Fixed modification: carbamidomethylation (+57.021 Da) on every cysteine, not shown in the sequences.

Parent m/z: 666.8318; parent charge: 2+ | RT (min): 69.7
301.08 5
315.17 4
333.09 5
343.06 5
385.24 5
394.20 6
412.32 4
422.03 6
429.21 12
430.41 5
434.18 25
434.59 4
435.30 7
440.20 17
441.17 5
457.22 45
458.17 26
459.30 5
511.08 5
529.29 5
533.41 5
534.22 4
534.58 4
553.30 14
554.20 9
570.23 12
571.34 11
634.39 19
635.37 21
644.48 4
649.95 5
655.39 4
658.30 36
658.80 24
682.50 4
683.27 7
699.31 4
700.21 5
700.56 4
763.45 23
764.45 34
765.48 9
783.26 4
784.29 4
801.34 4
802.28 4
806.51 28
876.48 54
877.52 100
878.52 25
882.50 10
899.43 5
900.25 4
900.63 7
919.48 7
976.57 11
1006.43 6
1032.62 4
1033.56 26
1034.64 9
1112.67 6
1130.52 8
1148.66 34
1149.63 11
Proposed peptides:
#1 NADGVLETVTEGK - high
Calculated mass: 1331.6569 Da | Error: -5.9 ppm | Bond coverage: 7 of 12 | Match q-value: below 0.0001 | Organism: Prymnesium parvum | Precursor neutral mass: 1331.649 Da | Residues the ladder does not order: N1-D3, G4-V5, E11-K13
Ion assignments:
333.09 → y(3)
434.18 → y(4)
533.41 → y(5)
634.39 → y(6)
763.45 → y(7)
876.48 → y(8)
1032.62 → y(10)
301.08 → b(3)
457.22 → b(5)
570.23 → b(6)
699.31 → b(7)
899.43 → b(9)
315.17 → y(3)-H2O
1130.52 → y(11)-NH3
440.20 → b(5)-NH3
553.30 → b(6)-NH3
783.26 → b(8)-NH3
882.50 → b(9)-NH3
429.21 → a(5)
658.30 → precursor-H2O++
658.80 → precursor-NH3++
441.17 → b(5)-NH3 isotope

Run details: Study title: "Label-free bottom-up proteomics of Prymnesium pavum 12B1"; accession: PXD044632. Species: Prymnesium parvum. Conditions of this sample: strain: 12B1; material: lyophilized cell pellet; extract: tryptic peptides (urea/SDS lysate). The protease used was trypsin. The spectra come from Orbitrap Fusion, and fragmentation was by CID. Low-resolution MS/MS; allow 0.5 m/z on fragment masses.